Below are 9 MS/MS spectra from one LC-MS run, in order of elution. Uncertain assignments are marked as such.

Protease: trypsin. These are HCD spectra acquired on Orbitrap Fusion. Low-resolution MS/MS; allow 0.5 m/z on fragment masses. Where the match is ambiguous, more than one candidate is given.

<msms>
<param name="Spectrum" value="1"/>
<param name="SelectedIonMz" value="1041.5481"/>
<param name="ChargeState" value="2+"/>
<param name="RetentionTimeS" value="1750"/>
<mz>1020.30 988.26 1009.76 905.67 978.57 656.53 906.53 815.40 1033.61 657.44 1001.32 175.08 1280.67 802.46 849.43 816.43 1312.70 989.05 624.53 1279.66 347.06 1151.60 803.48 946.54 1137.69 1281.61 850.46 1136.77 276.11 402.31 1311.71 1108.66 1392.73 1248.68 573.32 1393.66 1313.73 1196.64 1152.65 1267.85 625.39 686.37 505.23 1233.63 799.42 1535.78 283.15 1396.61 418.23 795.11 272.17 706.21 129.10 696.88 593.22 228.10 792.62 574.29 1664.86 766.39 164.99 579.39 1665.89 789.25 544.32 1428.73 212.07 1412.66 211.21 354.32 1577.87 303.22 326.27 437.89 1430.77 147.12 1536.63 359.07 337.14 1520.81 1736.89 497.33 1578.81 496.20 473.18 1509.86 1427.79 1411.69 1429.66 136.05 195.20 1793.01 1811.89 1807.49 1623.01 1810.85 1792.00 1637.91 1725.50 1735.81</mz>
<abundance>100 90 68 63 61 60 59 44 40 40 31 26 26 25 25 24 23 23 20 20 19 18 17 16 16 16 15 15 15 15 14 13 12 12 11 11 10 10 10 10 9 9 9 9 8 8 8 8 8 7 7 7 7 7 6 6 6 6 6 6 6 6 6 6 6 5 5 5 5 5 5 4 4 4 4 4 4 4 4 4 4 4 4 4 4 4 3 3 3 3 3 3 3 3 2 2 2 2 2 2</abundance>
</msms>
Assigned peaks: nothing assigned
Possible sequences: unidentified

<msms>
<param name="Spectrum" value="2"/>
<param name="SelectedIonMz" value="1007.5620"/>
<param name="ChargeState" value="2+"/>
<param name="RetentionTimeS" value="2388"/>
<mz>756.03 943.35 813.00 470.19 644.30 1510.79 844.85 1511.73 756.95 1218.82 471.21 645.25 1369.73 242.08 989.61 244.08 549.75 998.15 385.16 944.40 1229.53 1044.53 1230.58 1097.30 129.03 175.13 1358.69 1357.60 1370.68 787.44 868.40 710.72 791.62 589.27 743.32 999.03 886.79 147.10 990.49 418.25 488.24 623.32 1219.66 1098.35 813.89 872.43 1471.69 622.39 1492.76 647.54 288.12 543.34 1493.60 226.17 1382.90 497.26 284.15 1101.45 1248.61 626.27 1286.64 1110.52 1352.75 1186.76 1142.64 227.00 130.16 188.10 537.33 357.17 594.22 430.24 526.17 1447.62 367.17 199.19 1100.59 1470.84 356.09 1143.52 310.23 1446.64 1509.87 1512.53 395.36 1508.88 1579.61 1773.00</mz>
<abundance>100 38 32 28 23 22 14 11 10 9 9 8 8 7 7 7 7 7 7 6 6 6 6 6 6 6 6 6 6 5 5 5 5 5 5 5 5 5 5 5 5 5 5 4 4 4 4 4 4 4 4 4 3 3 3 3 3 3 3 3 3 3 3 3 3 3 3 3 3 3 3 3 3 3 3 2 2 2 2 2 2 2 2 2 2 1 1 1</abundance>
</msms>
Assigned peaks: 147.10 is y1 | 418.25 is y4 | 644.30 is y6 | 743.32 is y7 | 872.43 is y8 | 1101.45 is y10 | 1358.69 is y12 | 1471.69 is y13 | 1773.00 is y16 | 430.24 is b4 | 543.34 is b5 | 1142.64 is b10 | 129.03 is y1-H2O | 626.27 is y6-H2O | 526.17 is b5-NH3 | 1352.75 is b12-H2O | 645.25 is y6 iso1 | 1143.52 is b10 iso1
Possible sequences: {"LQSTLLKETQQ(deam)VPEGTLK": 0.75, "LQSTLLKETQ(deam)QVPEGTLK": 0.05, "LQSTLLKETQQVPEGTLK picked at isotope +1": 0.05}
Protein: Nucleolus and neural progenitor protein (Nepro, Q8R2U2)

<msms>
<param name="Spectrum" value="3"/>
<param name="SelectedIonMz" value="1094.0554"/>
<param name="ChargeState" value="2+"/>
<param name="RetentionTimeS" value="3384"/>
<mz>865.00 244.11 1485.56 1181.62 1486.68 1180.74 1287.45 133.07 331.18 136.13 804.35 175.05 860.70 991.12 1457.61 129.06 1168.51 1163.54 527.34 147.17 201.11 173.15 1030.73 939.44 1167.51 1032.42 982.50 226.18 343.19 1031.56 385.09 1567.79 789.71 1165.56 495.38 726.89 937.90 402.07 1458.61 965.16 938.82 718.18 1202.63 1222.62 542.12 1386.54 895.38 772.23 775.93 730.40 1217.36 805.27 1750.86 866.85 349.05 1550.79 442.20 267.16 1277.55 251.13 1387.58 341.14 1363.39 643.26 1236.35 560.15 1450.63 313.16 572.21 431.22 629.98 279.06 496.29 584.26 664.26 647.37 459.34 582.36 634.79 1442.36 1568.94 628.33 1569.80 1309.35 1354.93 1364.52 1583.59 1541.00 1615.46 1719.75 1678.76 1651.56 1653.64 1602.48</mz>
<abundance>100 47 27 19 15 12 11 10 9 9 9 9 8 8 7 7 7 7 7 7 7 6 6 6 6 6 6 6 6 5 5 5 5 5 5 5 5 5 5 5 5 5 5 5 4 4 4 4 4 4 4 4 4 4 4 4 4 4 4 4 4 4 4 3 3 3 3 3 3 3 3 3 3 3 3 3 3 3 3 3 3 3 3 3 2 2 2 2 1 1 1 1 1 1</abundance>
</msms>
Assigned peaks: 175.05 is y1 | 628.33 is y6 | 1168.51 is y10 | 1550.79 is y14 | 775.93 is y14²⁺ | 1678.76 is y15 | 865.00 is b9 | 313.16 is a4 | 136.13 is imm(Y)
Possible sequences: {"AAPTPAKPMGPN(deam)DYM(ox)VIGLAR": 0.25, "AAPTPAKPM(ox)GPN(deam)DYMVIGLAR": 0.15, "AAPTPAKPMGPNDYM(ox)VIGLAR picked at isotope +1": 0.05}

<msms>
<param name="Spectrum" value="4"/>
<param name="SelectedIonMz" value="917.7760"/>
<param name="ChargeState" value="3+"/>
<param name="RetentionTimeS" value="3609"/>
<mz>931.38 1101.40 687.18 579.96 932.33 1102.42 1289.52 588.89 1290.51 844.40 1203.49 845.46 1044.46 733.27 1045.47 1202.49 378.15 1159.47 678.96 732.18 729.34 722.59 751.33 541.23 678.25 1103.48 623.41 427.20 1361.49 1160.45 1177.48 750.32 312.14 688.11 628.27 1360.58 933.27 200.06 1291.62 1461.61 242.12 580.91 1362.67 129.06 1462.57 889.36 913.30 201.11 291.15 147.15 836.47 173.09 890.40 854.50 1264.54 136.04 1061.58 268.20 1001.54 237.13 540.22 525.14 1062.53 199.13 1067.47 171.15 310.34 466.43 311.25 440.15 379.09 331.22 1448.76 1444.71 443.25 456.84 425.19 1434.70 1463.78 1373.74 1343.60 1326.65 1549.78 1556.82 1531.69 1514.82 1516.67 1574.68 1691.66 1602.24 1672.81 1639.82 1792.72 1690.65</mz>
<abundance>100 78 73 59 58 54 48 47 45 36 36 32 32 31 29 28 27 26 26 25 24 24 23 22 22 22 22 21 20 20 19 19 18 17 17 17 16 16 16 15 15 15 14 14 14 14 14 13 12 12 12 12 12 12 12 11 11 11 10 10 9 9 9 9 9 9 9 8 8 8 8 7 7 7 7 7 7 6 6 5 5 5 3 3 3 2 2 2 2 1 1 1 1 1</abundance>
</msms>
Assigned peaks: 147.15 is y1 | 291.15 is y3 | 378.15 is y4 | 541.23 is y5 | 628.27 is y6 | 729.34 is y7 | 844.40 is y8 | 931.38 is y9 | 1044.46 is y10 | 1101.40 is y11 | 1202.49 is y12 | 1289.52 is y13 | 1360.58 is y14 | 1461.61 is y15 | 1574.68 is y16 | 200.06 is b2 | 751.33 is b7 | 425.19 is b8²⁺ | 1177.48 is b11 | 732.18 is b14²⁺ | 1549.78 is b15 | 854.50 is b17²⁺ | 129.06 is y1-H2O | 913.30 is y9-H2O | 1343.60 is y14-NH3 | 1556.82 is y16-H2O | 836.47 is y17-H2O²⁺ | 312.14 is b3-NH3 | 427.20 is b4-NH3 | 733.27 is b7-H2O | 1159.47 is b11-H2O | 1373.74 is b13-H2O | 1531.69 is b15-H2O | 1434.70 is a14 | 466.43 is y9²⁺ or b9-H2O²⁺ | 136.04 is imm(Y) | 379.09 is y4 iso1 | 932.33 is y9 iso1 | 1102.42 is y11 iso1 | 1462.57 is y15 iso1
Possible sequences: {"QAQ(deam)DGHLPTLDLTASTGISDTSYSGSK": 0.60}

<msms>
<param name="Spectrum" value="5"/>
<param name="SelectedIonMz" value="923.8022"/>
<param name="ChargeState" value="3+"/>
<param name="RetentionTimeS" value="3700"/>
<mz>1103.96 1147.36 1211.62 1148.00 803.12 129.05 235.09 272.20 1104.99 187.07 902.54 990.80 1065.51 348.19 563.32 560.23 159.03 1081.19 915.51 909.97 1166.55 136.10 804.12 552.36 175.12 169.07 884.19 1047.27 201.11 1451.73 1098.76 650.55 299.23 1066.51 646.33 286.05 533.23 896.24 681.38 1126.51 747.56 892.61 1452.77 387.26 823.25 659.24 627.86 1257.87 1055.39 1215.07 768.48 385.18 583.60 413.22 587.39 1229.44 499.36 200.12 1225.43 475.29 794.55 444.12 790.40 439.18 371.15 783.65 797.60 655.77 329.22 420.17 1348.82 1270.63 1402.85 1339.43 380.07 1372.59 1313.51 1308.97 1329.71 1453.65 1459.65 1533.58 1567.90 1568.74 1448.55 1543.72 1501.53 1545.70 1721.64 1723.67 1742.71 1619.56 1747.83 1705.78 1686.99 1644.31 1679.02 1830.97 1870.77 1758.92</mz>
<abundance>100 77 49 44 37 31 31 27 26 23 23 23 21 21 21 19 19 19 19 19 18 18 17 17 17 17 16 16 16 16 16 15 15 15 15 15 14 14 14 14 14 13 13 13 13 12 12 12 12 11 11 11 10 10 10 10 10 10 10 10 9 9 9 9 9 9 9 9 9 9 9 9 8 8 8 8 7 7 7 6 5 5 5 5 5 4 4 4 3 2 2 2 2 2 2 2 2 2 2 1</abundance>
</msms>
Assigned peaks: nothing assigned
Possible sequences: unassigned

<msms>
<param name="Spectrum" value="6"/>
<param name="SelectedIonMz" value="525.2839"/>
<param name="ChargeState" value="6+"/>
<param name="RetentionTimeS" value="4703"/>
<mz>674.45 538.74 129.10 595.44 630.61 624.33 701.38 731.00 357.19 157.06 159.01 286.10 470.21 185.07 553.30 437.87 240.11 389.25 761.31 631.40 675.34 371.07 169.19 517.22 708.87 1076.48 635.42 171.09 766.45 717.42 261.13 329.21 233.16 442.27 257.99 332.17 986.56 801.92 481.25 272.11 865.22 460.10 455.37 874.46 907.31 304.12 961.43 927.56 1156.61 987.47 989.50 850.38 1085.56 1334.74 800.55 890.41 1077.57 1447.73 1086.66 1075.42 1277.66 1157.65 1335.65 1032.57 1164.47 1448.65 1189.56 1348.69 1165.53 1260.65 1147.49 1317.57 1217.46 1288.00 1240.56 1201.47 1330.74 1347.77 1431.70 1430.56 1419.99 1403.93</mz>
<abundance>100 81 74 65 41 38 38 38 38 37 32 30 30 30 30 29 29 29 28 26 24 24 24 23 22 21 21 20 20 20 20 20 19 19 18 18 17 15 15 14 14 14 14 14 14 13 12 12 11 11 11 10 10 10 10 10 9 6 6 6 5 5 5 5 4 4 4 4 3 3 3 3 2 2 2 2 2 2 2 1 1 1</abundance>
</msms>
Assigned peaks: nothing assigned
Possible sequences: unassigned

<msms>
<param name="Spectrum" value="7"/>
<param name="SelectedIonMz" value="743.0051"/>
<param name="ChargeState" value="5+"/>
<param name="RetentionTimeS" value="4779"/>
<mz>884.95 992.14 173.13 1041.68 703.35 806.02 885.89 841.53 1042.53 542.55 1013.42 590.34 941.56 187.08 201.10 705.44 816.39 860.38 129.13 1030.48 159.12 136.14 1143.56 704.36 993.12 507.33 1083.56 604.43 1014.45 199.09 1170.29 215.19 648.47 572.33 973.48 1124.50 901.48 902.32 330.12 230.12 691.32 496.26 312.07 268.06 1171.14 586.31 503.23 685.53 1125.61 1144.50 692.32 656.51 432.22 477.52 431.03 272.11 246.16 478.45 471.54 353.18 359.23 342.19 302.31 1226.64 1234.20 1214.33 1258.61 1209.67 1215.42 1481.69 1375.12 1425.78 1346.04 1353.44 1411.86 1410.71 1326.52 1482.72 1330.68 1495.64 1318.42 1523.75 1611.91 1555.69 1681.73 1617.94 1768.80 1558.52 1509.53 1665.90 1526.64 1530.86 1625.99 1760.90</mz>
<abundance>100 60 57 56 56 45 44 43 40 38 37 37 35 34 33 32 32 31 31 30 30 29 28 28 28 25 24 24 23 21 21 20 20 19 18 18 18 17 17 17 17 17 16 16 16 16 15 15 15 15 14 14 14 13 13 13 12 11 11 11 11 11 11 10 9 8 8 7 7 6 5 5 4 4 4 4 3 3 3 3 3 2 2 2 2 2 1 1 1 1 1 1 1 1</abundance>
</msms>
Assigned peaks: 246.16 is y2 | 359.23 is y3 | 496.26 is y4 | 648.47 is y11²⁺ | 1481.69 is y13 | 806.02 is y14²⁺ | 1681.73 is y15 | 841.53 is y15²⁺ | 1768.80 is y16 | 884.95 is y16²⁺ | 941.56 is y17²⁺ | 992.14 is y18²⁺ | 1041.68 is y19²⁺ | 1170.29 is y22²⁺ | 1234.20 is y23²⁺ | 201.10 is b2 | 860.38 is b7 | 431.03 is b7²⁺ | 973.48 is b8 | 1030.48 is b9 | 1143.56 is b10 | 572.33 is b10²⁺ | 1530.86 is b14 | 1330.68 is b25²⁺ | 129.13 is y1-H2O | 342.19 is y3-NH3 | 330.12 is b3-H2O | 1013.42 is b9-NH3 | 1226.64 is b11-H2O | 1411.86 is b13-H2O | 1611.91 is b15-H2O | 173.13 is a2 | 1014.45 is b9-NH3 iso1 | 1144.50 is b10 iso1 | 1482.72 is y13 iso1
Possible sequences: {"SLFK(ac)LQTLGLTQGTVVTISAEGEDEQKAVEHLVK": 0.75}

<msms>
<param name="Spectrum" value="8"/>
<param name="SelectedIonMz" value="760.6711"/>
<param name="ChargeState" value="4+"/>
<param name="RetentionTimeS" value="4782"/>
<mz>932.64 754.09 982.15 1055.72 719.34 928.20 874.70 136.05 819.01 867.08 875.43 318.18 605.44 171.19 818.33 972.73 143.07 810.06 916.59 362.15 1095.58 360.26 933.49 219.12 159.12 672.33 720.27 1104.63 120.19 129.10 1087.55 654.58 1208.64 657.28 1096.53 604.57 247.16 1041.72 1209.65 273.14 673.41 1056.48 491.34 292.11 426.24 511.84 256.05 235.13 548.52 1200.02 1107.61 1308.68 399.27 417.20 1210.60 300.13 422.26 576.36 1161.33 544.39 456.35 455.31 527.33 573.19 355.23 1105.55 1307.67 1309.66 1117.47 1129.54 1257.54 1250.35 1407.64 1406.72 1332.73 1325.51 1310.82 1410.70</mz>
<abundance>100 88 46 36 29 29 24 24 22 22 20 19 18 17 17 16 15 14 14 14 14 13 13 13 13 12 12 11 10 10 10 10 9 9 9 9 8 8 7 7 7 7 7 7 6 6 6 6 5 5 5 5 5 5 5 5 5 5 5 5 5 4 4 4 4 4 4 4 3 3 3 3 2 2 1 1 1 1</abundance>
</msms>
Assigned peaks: nothing assigned
Possible sequences: none found

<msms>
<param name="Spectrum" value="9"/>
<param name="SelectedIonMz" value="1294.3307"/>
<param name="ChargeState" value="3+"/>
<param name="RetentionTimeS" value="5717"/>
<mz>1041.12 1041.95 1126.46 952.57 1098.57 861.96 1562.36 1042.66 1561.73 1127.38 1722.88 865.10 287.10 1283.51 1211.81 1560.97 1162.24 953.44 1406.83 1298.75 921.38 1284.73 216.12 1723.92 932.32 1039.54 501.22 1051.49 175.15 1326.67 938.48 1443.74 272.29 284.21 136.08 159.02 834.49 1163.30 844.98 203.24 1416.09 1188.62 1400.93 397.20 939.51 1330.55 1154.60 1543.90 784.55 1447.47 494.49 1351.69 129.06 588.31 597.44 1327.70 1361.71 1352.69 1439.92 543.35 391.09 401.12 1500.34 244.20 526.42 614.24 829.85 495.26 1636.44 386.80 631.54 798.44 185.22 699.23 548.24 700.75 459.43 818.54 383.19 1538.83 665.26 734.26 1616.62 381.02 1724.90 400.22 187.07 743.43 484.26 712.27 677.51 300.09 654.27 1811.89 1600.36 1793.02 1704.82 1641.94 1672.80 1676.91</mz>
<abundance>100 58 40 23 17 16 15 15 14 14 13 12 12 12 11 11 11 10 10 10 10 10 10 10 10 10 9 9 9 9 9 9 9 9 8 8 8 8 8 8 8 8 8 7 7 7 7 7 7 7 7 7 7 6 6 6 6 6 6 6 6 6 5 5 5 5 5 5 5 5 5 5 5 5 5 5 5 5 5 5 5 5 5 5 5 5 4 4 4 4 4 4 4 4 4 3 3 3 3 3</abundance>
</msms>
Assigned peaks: 501.22 is y5 | 588.31 is y6 | 798.44 is y8 | 952.57 is y10 | 1039.54 is y11 | 1126.46 is y12 | 1326.67 is y14 | 1439.92 is y15 | 1722.88 is y18 | 861.96 is y18²⁺ | 1500.34 is y31²⁺ | 187.07 is b2 | 1098.57 is b10 | 921.38 is b18²⁺ | 129.06 is y1-H2O | 484.26 is y5-NH3 | 159.02 is a2 or y3²⁺ | 136.08 is imm(Y) | 953.44 is y10 iso1 | 1127.38 is y12 iso1 | 1327.70 is y14 iso1 | 1723.92 is y18 iso1
Possible sequences: {"N(deam)AYATFGRDTSVGTLSQAGFLPGELSLSSPGPLSPSGIK": 0.85}
Calculated monoisotopic mass: 3879.9531 Da
Matched intensity: 26%
Protein: Transcription factor E2-alpha (Tcf3, P15806)